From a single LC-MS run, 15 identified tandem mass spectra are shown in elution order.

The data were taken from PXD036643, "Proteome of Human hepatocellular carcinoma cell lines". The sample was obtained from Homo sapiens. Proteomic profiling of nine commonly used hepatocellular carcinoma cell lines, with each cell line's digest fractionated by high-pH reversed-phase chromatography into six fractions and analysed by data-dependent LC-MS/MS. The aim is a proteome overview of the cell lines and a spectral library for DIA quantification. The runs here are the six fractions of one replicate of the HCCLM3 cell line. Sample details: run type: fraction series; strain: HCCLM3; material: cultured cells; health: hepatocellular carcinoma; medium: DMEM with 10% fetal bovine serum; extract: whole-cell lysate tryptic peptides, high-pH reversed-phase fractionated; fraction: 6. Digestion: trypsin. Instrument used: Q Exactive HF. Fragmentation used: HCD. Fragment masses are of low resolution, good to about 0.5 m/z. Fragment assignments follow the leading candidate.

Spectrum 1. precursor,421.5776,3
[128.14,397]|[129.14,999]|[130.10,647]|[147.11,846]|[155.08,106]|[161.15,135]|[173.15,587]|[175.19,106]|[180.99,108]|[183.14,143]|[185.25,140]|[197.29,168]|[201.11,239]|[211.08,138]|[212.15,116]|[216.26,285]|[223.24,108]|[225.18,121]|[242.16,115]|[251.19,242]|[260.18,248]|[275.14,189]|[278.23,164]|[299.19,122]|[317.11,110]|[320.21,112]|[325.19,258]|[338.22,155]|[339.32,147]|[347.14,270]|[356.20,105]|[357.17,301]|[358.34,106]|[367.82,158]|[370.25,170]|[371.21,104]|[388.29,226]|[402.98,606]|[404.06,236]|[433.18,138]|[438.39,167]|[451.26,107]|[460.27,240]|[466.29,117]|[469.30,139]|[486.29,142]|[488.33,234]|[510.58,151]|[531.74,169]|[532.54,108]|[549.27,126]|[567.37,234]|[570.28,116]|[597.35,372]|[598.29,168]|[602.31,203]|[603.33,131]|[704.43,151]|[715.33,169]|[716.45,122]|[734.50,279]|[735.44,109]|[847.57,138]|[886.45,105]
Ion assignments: y1-H2O (129.14), y1 (147.11), a2 (173.15), b2-H2O (183.14), b2 (201.11), y2-H2O (242.16), y2 (260.18), y5++ (299.19), y3 (347.14), y6++ (367.82), y4 (460.27), y8++ (488.33), y9++ (531.74), y5 (597.35), y5 iso1 (598.29), y6 (734.50), y6 iso1 (735.44), y7 (847.57)
Peptide matches:
1. VTSQLHHLSIK [0.99]
Chemical formula: C56H95N17O16 | Calculated monoisotopic mass: 1261.7143 Da | Backbone bonds with an ion: 9 of 10 | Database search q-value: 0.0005 | Taxon: Homo sapiens | Measured neutral mass: 1261.711 Da

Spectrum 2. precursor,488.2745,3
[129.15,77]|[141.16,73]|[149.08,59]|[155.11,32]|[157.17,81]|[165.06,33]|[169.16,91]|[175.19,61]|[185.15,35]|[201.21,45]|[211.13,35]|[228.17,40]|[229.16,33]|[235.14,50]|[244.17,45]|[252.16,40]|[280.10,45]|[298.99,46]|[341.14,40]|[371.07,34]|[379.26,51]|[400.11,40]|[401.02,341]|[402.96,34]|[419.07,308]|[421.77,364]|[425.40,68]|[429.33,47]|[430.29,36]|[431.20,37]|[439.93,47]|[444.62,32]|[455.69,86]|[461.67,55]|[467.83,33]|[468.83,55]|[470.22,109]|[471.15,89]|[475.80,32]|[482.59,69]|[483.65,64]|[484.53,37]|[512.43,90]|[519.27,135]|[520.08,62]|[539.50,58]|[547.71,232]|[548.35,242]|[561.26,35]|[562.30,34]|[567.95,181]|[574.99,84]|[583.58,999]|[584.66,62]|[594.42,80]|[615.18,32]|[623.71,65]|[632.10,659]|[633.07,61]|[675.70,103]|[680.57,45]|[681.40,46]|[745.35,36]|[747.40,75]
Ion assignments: y2 (244.17), y12+++ (421.77), y9++ (512.43), y10++ (547.71), y11++ (583.58), y5 (594.42), y12++ (632.10), y13++ (675.70)
Peptide matches:
1. (+42.01)-ASPAASSVRPPRPK [0.99]
Chemical formula: C63H107N21O19 | Calculated monoisotopic mass: 1461.8052 Da | Backbone bonds with an ion: 7 of 13 | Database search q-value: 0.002 | Taxon: Homo sapiens | Measured neutral mass: 1461.802 Da

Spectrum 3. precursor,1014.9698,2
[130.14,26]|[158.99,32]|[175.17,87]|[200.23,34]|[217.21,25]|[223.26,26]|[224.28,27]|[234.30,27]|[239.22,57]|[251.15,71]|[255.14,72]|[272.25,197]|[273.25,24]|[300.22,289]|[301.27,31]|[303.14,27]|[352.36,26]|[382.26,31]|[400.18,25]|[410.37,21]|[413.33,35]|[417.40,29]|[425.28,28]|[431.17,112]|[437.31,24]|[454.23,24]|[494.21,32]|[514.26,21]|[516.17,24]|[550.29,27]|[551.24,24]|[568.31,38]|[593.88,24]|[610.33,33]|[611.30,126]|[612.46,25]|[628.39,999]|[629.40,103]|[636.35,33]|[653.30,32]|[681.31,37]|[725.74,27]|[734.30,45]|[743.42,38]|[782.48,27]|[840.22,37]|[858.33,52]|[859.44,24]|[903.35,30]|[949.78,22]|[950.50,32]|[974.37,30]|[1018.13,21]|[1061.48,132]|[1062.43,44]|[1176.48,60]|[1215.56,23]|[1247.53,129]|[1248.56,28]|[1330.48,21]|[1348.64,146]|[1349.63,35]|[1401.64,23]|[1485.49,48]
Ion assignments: y1 (175.17), a2 (272.25), b2 (300.22), y2 (303.14), y3-NH3 (400.18), b3-H2O (413.33), y3 (417.40), b3 (431.17), y4-NH3 (514.26), y5-H2O (610.33), y5-NH3 (611.30), y5-NH3 iso1 (612.46), y5 (628.39), y5 iso1 (629.40), a5 (653.30), b5 (681.31), y6 (743.42), b6 (782.48), y7 (903.35), b8-H2O (950.50), y8 (974.37), y9 (1061.48), y9 iso1 (1062.43), y10 (1176.48), y11 (1247.53), y11 iso1 (1248.56), y12 (1348.64), y12 iso1 (1349.63), b12 (1401.64)
Peptide matches:
1. WLMLHTADSAC(+57.02)DPNNKR [0.99]
Chemical formula: C85H133N27O27S2 | Calculated monoisotopic mass: 2027.9306 Da | Backbone bonds with an ion: 13 of 16 | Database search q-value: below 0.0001 | Taxon: Homo sapiens | Measured neutral mass: 2027.925 Da

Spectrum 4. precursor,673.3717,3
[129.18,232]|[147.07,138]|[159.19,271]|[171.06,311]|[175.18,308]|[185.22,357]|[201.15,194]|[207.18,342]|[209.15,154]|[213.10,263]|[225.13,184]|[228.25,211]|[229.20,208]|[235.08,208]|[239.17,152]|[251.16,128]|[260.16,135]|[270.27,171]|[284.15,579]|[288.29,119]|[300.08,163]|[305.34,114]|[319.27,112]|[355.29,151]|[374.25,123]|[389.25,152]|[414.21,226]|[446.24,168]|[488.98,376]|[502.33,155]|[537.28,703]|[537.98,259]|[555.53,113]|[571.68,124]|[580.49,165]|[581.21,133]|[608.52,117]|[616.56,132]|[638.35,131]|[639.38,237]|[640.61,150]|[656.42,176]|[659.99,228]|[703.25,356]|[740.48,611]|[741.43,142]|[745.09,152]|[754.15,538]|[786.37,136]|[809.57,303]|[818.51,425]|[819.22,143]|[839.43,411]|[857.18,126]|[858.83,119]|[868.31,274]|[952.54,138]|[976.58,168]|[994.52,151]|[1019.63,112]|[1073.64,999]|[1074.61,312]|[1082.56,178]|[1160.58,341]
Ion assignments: b2 (171.06), y1 (175.18), b3 (284.15), y2 (288.29), a4 (355.29), y3 (389.25), y8++ (488.98), y4 (502.33), y9++ (537.28), y10++ or b12-H2O++ (581.21), y11++ (616.56), y5 (639.38), y12++ (659.99), y13++ (703.25), y6 (740.48), y6 iso1 (741.43), y14++ (754.15), y15-H2O++ (809.57), y15++ (818.51), y7 (839.43), y8 (976.58), y9 (1073.64), y9 iso1 (1074.61), y10 (1160.58)
Peptide matches:
1. LGLVETSSASPHVTHITIR [0.99]
Chemical formula: C88H148N26O28 | Calculated monoisotopic mass: 2017.0956 Da | Backbone bonds with an ion: 17 of 18 | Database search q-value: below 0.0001 | Taxon: Homo sapiens | Measured neutral mass: 2017.093 Da

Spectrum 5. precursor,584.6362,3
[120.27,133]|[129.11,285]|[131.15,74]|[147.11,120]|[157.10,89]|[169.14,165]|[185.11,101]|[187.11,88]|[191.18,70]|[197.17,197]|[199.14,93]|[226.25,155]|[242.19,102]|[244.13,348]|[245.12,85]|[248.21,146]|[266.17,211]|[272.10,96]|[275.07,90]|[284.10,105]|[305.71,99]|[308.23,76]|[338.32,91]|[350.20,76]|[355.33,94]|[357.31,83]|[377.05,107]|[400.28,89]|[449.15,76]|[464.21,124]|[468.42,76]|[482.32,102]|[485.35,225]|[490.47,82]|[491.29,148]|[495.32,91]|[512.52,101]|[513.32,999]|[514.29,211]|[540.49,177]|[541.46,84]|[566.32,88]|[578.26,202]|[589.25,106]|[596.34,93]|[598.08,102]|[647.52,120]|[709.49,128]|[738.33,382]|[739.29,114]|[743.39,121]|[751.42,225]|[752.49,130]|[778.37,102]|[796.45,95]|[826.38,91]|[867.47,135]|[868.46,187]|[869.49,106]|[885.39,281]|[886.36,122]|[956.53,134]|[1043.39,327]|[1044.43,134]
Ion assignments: y1-H2O (129.11), y1 (147.11), b2 (242.19), y2 (248.21), b6++ (305.71), b7++ (355.33), b4 (400.28), y4 (464.21), a5 (485.35), b5-H2O (495.32), b5 (513.32), b5 iso1 (514.29), y5 (578.26), b7 (709.49), y6 (738.33), y6 iso1 (739.29), b8 (796.45), b9 (867.47), y7 (885.39), y7 iso1 (886.36), y8 (956.53), y9 (1043.39), y9 iso1 (1044.43)
Peptide matches:
1. KLSAIPVSAFC(+57.02)NSETK [0.99]
Chemical formula: C76H126N20O25S | Calculated monoisotopic mass: 1750.8924 Da | Backbone bonds with an ion: 12 of 15 | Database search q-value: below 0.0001 | Taxon: Homo sapiens | Measured neutral mass: 1750.887 Da

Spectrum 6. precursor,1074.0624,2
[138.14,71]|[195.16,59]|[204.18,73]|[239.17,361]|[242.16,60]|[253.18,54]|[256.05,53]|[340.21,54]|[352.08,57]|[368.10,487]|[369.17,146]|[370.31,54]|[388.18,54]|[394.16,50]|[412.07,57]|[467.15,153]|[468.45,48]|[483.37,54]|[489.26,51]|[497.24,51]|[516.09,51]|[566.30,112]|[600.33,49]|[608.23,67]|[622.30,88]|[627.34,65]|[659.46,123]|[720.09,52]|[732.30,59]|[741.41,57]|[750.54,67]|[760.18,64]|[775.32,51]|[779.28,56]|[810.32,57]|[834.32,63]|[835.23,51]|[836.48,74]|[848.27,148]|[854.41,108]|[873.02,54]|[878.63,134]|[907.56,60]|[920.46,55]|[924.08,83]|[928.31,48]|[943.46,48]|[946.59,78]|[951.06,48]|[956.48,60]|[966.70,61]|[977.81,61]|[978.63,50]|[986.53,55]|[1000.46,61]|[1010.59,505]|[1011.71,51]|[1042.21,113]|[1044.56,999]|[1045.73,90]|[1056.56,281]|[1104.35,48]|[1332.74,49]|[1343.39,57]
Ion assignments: b2 (239.17), a3 (340.21), b3 (368.10), b3 iso1 (369.17), y4 (388.18), b4 (467.15), y5 (489.26), b5 (566.30), y7 (741.41), b8-H2O (779.28), y8 (878.63), y12-H2O (1332.74)
Peptide matches:
1. THEVVGSSLLFVHDHTGLAK [0.90]
Chemical formula: C96H151N27O29 | Calculated monoisotopic mass: 2146.1171 Da | Backbone bonds with an ion: 8 of 19 | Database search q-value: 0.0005 | Taxon: Homo sapiens | Measured neutral mass: 2146.110 Da

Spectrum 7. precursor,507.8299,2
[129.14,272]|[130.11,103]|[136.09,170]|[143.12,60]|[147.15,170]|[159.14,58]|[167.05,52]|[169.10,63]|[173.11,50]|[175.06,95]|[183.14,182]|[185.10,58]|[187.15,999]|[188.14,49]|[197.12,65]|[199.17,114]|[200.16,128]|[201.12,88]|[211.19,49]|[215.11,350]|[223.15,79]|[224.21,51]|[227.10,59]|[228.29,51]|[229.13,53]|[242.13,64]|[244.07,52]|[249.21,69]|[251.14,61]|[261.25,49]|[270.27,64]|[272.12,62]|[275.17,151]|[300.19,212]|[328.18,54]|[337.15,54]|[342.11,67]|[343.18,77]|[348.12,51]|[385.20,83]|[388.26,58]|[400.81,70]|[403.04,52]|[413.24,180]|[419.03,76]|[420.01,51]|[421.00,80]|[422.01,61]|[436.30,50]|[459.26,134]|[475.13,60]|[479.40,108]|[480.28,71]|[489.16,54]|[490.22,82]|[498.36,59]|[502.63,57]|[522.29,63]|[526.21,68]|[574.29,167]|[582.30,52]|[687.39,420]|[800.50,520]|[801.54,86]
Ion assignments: y1-H2O (129.14), y1 (147.15), a2 (187.15), b2-H2O (197.12), b2 (215.11), y2 (275.17), a3 (300.19), b3 (328.18), y3 (388.26), a4 (413.24), y4 (459.26), y5 (574.29), y6 (687.39), y7 (800.50), y7 iso1 (801.54)
Peptide matches:
1. TLILDALKK [0.99]
Chemical formula: C47H87N11O13 | Calculated monoisotopic mass: 1013.6485 Da | Backbone bonds with an ion: 7 of 8 | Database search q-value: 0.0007 | Taxon: Homo sapiens | Measured neutral mass: 1013.645 Da

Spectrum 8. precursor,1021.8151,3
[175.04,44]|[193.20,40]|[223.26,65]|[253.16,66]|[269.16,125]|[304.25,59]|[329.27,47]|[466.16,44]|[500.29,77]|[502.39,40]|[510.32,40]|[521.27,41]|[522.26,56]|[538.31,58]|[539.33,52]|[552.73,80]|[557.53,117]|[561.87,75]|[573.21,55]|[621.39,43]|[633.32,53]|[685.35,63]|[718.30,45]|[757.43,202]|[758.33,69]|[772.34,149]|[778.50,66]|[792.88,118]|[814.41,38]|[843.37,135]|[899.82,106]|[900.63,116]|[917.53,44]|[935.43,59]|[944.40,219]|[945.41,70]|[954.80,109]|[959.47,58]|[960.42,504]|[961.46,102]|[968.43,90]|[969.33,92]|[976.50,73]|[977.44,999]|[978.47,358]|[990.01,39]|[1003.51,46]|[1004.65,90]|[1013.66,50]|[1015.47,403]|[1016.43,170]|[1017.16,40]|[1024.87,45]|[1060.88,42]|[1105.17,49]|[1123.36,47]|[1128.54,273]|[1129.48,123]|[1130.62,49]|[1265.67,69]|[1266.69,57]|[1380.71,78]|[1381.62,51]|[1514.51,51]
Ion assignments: y1 (175.04), b2 (269.16), y6 (500.29), a4 (510.32), b4-NH3 (521.27), b4 (538.31), b12-H2O++ (552.73), y14++ (633.32), y8 (685.35), b15++ (757.43), y9 (772.34), b16++ (792.88), y10 (843.37), b18++ (899.82), y11 (944.40), y11 iso1 (945.41), b19-H2O++ (959.47), b19-NH3++ (960.42), b19++ (968.43), b11-H2O (1003.51), y12 (1015.47), y12 iso1 (1016.43), b20++ (1024.87), y13 (1128.54), y13 iso1 (1129.48), y14 (1265.67), y14 iso1 (1266.69)
Peptide matches:
1. HMLRPAGGGGSTFEDAVDHLATASQGPGGGGR [0.99]
Chemical formula: C127H199N43O44S | Calculated monoisotopic mass: 3062.4377 Da | Backbone bonds with an ion: 13 of 31 | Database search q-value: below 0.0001 | Taxon: Homo sapiens | Measured neutral mass: 3062.423 Da

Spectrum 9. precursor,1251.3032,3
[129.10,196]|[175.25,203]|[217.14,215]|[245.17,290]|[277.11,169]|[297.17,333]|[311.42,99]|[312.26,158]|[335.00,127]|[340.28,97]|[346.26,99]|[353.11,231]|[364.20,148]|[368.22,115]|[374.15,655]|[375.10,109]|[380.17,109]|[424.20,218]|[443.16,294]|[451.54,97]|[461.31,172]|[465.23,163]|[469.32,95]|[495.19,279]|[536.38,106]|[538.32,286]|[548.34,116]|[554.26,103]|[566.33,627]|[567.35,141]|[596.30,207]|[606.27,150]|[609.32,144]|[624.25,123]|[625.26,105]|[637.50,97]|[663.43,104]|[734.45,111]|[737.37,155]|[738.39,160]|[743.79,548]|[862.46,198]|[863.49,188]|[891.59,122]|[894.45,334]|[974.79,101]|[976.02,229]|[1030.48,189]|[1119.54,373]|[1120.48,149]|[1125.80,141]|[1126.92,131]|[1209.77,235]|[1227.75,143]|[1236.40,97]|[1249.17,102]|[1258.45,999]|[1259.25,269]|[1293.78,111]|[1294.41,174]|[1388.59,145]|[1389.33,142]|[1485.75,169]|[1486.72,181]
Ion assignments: y1 (175.25), y2 (312.26), y3-NH3 (424.20), y4-NH3 (495.19), y5 (609.32), y15++ (743.79), y18++ (891.59), y8 (894.45), y11 (1119.54), y11 iso1 (1120.48), y26++ (1209.77), y27++ (1258.45), y28++ (1293.78), y14 (1388.59), y15 (1485.75), y15 iso1 (1486.72)
Peptide matches:
1. LSQPFESYITAPPGTAAAPAKPAPPATPGAPTSPAEHR [0.90]
Chemical formula: C169H259N45O52 | Calculated monoisotopic mass: 3750.9006 Da | Backbone bonds with an ion: 11 of 37 | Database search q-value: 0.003 | Taxon: Homo sapiens | Measured neutral mass: 3750.888 Da

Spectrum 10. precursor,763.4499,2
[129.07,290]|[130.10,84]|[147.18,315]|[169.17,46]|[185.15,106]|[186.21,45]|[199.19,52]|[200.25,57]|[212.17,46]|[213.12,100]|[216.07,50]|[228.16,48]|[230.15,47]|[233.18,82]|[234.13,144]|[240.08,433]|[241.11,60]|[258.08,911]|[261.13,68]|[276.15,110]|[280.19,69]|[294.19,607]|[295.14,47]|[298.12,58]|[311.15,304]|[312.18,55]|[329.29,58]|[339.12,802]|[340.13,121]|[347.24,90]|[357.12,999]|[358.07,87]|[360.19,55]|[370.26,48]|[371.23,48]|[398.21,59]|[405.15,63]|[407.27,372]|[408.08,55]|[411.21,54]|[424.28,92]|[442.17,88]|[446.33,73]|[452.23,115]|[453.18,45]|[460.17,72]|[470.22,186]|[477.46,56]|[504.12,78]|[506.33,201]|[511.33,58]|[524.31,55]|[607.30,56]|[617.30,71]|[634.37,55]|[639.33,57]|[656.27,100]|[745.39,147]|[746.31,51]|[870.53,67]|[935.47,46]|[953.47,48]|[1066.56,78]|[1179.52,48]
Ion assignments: y1-H2O (129.07), y1 (147.18), b2-NH3 (169.17), y2-H2O (216.07), y2 (234.13), y3-H2O (329.29), y3 (347.24), b4-NH3 (398.21), y4-H2O (442.17), y4 (460.17), b5-NH3 (511.33), b6-NH3 (639.33), b6 (656.27), y8 (870.53), b9-H2O (935.47), b9 (953.47), b10 (1066.56), b11 (1179.52)
Peptide matches:
1. KGDNLQPVTLILSK [0.90]
Chemical formula: C68H120N18O21 | Calculated monoisotopic mass: 1524.8875 Da | Backbone bonds with an ion: 6 of 13 | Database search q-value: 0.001 | Taxon: Homo sapiens | Measured neutral mass: 1524.885 Da

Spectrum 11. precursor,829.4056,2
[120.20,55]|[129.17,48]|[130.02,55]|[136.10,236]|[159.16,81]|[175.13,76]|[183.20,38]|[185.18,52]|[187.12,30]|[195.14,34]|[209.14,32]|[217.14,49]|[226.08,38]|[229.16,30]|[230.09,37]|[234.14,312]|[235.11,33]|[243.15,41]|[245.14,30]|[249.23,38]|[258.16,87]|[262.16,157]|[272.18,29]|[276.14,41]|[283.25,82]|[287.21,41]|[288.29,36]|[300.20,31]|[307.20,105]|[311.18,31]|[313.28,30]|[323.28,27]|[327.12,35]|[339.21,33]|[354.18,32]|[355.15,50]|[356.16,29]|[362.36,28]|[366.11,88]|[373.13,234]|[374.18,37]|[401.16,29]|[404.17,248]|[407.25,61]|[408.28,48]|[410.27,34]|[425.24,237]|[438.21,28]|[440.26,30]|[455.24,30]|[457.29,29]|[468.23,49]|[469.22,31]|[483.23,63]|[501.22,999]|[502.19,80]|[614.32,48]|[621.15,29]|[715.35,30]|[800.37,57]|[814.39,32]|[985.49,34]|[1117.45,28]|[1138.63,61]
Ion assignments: Imm-F (120.20), y1-H2O (129.17), y1-NH3 (130.02), Imm-Y (136.10), a2 (234.14), b2-NH3 (245.14), b2 (262.16), y2 (307.20), y3 (404.17), b3-H2O (407.25), b3 (425.24), y4-H2O (483.23), y4 (501.22), y4 iso1 (502.19), y5 (614.32), y7 (800.37), y9 (985.49)
Peptide matches:
1. NFYFTGQSVIPPC(+57.02)K [0.99]
Chemical formula: C77H112N18O21S | Calculated monoisotopic mass: 1656.7970 Da | Backbone bonds with an ion: 8 of 13 | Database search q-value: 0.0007 | Taxon: Homo sapiens | Measured neutral mass: 1656.797 Da

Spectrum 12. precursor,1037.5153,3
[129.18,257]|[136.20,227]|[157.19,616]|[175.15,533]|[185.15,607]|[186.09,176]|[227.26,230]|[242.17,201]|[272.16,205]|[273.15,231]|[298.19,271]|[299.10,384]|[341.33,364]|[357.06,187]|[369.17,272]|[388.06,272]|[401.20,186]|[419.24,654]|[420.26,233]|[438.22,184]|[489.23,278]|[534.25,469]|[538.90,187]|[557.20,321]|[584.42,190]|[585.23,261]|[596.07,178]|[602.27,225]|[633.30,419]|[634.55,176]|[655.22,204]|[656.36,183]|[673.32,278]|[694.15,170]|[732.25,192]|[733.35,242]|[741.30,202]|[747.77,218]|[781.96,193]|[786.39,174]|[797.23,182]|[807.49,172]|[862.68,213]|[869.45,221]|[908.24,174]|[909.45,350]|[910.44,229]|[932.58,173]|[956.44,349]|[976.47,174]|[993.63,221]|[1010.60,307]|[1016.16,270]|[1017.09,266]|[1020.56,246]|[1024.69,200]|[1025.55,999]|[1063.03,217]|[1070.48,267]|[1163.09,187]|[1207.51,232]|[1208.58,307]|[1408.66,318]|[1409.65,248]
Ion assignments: Imm-Y (136.20), a2 or y1-H2O (157.19), y1 (175.15), b2 (185.15), b4 (401.20), y3 (419.24), y3 iso1 (420.26), y4 (534.25), b6-NH3 (585.23), b6 (602.27), y5 (633.30), b7-H2O (655.22), b7 (673.32), y6 or y20-H2O+++ (732.25), b8 (786.39), y14++ (797.23), b16-H2O++ or y22-H2O+++ (807.49), y7 (869.45), y8 (956.44), y18++ or y27+++ (976.47), y19-H2O++ (1016.16), y9 (1070.48), y21++ (1163.09), y10 (1207.51), y12 (1408.66), y12 iso1 (1409.65)
Peptide matches:
1. ALTDSNAILYPSLASNASNHNSHVVDMLR [0.99]
Chemical formula: C132H212N40O45S | Calculated monoisotopic mass: 3109.5251 Da | Backbone bonds with an ion: 15 of 28 | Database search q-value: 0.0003 | Taxon: Homo sapiens | Measured neutral mass: 3109.524 Da

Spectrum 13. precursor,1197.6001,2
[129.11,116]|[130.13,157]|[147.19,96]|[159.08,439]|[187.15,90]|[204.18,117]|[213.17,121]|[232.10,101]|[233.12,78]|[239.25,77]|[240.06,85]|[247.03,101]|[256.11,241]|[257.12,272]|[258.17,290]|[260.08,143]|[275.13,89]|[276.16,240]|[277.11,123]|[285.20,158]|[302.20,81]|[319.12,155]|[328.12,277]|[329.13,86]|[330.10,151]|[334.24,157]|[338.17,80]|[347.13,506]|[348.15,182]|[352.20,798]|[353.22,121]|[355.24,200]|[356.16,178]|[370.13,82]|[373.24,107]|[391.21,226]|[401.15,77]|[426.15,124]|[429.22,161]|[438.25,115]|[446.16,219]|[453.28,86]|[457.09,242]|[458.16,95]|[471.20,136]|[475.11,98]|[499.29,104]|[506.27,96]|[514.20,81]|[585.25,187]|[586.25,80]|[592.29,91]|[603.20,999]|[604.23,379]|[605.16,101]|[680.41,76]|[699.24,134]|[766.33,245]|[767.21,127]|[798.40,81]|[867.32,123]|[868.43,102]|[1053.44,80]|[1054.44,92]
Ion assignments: y1-H2O (129.11), y1-NH3 (130.13), y1 (147.19), a2 (187.15), y2-H2O (257.12), y2-NH3 (258.17), y2 (275.13), b3-H2O (334.24), b3 (352.20), b3 iso1 (353.22), y3 (438.25), a4 (471.20), b4 (499.29), y5 (680.41)
Peptide matches:
1. TIHFPSGQTLDVFEAAELYQK [0.90]
Chemical formula: C110H164N26O34 | Calculated monoisotopic mass: 2393.1903 Da | Backbone bonds with an ion: 6 of 20 | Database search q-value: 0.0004 | Taxon: Homo sapiens | Measured neutral mass: 2393.186 Da

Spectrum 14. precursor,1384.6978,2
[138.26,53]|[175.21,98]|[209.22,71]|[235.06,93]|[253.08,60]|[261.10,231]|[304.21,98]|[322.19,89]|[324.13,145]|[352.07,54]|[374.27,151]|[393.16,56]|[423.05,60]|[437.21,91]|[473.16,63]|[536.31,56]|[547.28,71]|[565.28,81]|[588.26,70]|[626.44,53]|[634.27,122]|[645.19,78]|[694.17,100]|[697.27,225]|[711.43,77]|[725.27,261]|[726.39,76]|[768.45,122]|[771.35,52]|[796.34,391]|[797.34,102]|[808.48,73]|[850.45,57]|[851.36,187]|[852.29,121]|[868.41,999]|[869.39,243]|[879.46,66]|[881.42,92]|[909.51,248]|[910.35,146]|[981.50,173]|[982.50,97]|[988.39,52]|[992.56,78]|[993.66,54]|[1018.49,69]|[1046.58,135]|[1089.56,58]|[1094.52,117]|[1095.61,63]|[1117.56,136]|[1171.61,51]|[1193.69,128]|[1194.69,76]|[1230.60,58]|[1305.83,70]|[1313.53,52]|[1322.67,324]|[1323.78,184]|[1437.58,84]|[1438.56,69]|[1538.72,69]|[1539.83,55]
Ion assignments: y1 (175.21), b2 (261.10), y2 (304.21), b3 (374.27), y4 (547.28), b5 (588.26), y5 (634.27), a6 (697.27), b6 (725.27), b6 iso1 (726.39), a7 (768.45), y6 (771.35), b7 (796.34), b7 iso1 (797.34), y7-H2O (850.45), y7-NH3 (851.36), y7-NH3 iso1 (852.29), y7 (868.41), y7 iso1 (869.39), a8 (881.42), b8 (909.51), b8 iso1 (910.35), y8 (981.50), y8 iso1 (982.50), a9 (1018.49), b9 (1046.58), a10 (1089.56), y9 (1094.52), y9 iso1 (1095.61), b10 (1117.56), y10 (1193.69), y10 iso1 (1194.69), b11 (1230.60), b12-H2O (1313.53), y11 (1322.67), y11 iso1 (1323.78), y12 (1437.58), y12 iso1 (1438.56), y13 (1538.72), y13 iso1 (1539.83)
Peptide matches:
1. MEIVDHALHALTDEVIIPHSGWER [0.99]
Chemical formula: C123H190N34O37S | Calculated monoisotopic mass: 2767.3752 Da | Backbone bonds with an ion: 20 of 23 | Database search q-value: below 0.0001 | Taxon: Homo sapiens | Measured neutral mass: 2767.381 Da

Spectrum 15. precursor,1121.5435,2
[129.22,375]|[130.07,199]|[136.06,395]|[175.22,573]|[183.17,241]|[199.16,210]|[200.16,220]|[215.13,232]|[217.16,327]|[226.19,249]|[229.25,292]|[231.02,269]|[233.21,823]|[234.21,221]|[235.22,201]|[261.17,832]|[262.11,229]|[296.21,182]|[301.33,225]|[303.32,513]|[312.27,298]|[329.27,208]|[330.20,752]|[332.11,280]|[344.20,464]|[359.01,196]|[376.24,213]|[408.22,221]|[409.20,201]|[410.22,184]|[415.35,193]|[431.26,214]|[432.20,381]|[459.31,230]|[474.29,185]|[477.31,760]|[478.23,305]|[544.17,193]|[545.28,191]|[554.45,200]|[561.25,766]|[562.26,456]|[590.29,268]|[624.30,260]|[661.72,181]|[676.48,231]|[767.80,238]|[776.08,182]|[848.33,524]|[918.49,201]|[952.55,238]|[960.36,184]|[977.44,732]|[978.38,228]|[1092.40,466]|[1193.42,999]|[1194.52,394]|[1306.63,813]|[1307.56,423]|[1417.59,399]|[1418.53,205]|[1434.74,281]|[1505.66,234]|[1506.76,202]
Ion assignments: y1 (175.22), a2 (233.21), b2 (261.17), y2 (303.32), b3-H2O (344.20), y3-NH3 (415.35), y3 (432.20), b4-H2O (459.31), b4 (477.31), b4 iso1 (478.23), y4 (561.25), b5 (590.29), y5 (676.48), y7 (848.33), b8-H2O (918.49), y8-NH3 (960.36), y8 (977.44), y8 iso1 (978.38), y9 (1092.40), y10 (1193.42), y10 iso1 (1194.52), y11 (1306.63), y11 iso1 (1307.56), y12 (1434.74), y13 (1505.66), y13 iso1 (1506.76)
Peptide matches:
1. FLTDLFAQLTDEATDEEKR [0.99]
Chemical formula: C98H152N24O36 | Calculated monoisotopic mass: 2241.0801 Da | Backbone bonds with an ion: 15 of 18 | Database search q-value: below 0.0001 | Taxon: Homo sapiens | Measured neutral mass: 2241.072 Da